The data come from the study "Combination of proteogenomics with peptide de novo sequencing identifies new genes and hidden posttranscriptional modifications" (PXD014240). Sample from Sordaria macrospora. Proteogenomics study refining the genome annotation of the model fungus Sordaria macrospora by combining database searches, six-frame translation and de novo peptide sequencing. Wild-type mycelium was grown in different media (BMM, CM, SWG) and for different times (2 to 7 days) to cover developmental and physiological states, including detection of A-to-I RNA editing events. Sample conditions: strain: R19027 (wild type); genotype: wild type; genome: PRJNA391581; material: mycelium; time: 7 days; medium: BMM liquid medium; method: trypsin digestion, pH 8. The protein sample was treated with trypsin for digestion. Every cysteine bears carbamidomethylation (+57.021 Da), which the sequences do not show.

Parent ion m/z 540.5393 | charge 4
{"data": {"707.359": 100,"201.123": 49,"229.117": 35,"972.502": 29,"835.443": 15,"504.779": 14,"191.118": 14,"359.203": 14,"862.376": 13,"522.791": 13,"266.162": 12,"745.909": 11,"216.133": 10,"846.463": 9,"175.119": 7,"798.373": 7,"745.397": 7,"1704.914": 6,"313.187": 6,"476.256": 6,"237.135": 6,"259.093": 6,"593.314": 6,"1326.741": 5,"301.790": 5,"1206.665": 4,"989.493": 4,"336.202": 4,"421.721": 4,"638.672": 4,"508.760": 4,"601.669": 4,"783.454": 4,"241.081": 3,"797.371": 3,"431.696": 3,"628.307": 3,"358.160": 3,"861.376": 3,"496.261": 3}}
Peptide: VEEPSKYGVVVHKPNHPSR (99%)
PTMs: none
Molecular formula: C96H151N29O28
Theoretical neutral mass: 2158.1283 Da
Error: -0.1 ppm
Explained intensity: 71%
Backbone bonds with an ion: 12 of 18
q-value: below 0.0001
Protein match: Mannose-1-phosphate guanyltransferase (SMACR_07928, A0A8S8ZBS7)
Residues: 138-156
Matched peaks:
y1 +R	175.119
y3 +PS	359.203
y4 +H	496.261
y6 +PN	707.359
y7 +K	835.443
y8 +H	972.502
y12	1326.741
y13²⁺ +Y	745.397
y15 +SK	1704.914
b2 +VE	229.117
b3 +E	358.160
b9	989.493
a2	201.123
internal SK	216.133
internal VH	237.135
internal EE-H2O	241.081
internal EE	259.093
internal HK	266.162
internal PSK	313.187
internal VVH	336.202